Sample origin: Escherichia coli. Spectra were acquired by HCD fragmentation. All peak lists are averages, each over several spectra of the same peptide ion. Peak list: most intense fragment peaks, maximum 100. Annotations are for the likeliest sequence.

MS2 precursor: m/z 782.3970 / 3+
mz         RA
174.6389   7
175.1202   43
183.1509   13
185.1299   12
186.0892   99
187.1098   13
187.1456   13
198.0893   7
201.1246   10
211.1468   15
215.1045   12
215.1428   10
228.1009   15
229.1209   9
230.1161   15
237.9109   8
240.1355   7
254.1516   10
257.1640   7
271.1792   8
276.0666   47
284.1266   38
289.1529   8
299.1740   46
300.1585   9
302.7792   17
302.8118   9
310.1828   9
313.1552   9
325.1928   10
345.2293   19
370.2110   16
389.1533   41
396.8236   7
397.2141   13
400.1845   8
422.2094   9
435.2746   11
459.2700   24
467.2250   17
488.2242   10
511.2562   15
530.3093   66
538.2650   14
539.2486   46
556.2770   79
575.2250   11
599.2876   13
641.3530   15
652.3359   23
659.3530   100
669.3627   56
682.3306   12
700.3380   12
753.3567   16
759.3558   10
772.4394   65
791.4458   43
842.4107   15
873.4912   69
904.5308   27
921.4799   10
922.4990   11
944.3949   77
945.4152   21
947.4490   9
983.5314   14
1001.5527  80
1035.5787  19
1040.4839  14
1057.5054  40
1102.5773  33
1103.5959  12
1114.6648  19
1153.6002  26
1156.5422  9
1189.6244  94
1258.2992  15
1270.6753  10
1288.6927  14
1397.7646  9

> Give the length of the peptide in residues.
Residues: 23.

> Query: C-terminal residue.
R, arginine.

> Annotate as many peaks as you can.
175.1202 y1 +R, 345.2293 y3 +GL, 459.2700 y4 +N, 530.3093 y5 +A, 659.3530 y6 +E, 772.4394 y7 +L, 873.4912 y8 +T, 1001.5527 y10 +GA, 1189.6244 y12 +ST, 1288.6927 y13 +V, 186.0892 b2 +(+57.02)-AG, 299.1740 b3 +L, 370.2110 b4 +A, 556.2770 b6 +DA, 669.3627 b7 +I, 1057.5054 b10 +CD(+57.02)L, 983.5314 y10-H2O, 1270.6753 y13-H2O, 467.2250 b5-H2O, 538.2650 b6-H2O, 271.1792 a3, 185.1299 int(LA), 187.1098 int(VS), 187.1456 int(TL-CO), 215.1428 int(TL), 230.1161 int(TGA), 276.0666 int(CD(+57.02)), 300.1585 int(LAD), 389.1533 int(ICD(+57.02)), 488.2242 int(CD(+57.02)LV)

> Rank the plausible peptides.
* (+57.02)-AGLADAICD(+57.02)LVSTGATLEANGLR (99%)

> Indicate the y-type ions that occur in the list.
y1, y3, y4, y5, y6, y7, y8, y10, y12 and y13.

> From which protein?
ATP phosphoribosyltransferase (hisG, P60757), residues 161 to 183.

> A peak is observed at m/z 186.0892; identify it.
m/z 186.0892, ion b2, the first 2 residues (AG), charge 1+.

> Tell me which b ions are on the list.
b2, b3, b4, b6, b7 and b10.